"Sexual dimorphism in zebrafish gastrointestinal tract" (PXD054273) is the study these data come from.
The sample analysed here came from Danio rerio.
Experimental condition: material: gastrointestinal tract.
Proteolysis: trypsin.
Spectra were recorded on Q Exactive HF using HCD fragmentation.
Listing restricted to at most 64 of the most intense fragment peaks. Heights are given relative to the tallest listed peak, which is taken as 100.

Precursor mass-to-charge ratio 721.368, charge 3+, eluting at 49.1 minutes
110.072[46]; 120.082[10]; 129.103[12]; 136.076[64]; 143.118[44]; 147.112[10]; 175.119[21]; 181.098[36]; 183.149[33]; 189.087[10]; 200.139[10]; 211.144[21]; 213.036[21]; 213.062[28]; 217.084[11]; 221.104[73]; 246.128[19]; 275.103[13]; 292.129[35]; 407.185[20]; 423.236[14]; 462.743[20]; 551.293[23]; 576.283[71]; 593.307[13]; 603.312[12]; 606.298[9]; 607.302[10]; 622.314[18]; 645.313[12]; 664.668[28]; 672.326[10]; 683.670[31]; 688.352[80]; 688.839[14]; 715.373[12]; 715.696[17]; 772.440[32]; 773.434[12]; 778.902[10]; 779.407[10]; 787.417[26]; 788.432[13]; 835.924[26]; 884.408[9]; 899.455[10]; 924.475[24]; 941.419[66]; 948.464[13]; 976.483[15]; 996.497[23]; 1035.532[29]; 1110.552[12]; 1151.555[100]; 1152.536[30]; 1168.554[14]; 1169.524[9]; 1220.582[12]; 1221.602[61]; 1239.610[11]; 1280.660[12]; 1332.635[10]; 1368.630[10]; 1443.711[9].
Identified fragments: 175.119 [y1], 423.236 [y3], 551.293 [y4], 688.352 [y5], 787.417 [y6], 924.475 [y7], 462.743 [y7^2], 1110.552 [y9], 1280.660 [y11], 1443.711 [y12], 778.902 [y13^2], 835.924 [y14^2], 622.314 [y15^3], 976.483 [y16^2], 683.670 [y17^3], 211.144 [b2], 606.298 [b5], 603.312 [y10-H2O^2], 1035.532 [b9-NH3], 1221.602 [b11-NH3], 183.149 [a2], 715.373 [precursor-H2O^3], 715.696 [precursor-NH3^3], 110.072 [H immonium], 120.082 [F immonium], 136.076 [Y immonium], 779.407 [y13^2 13C]
Rank 1: LPSH(cam)NIYGLGEHVHQTFR
Match confidence: leaning, 70%
Competing matches: (cam)-LPSHNIYGLGEHVHQTFR - doubtful, 5%
The doubt is over which residue is modified.
Observed mass: 2161.082 Da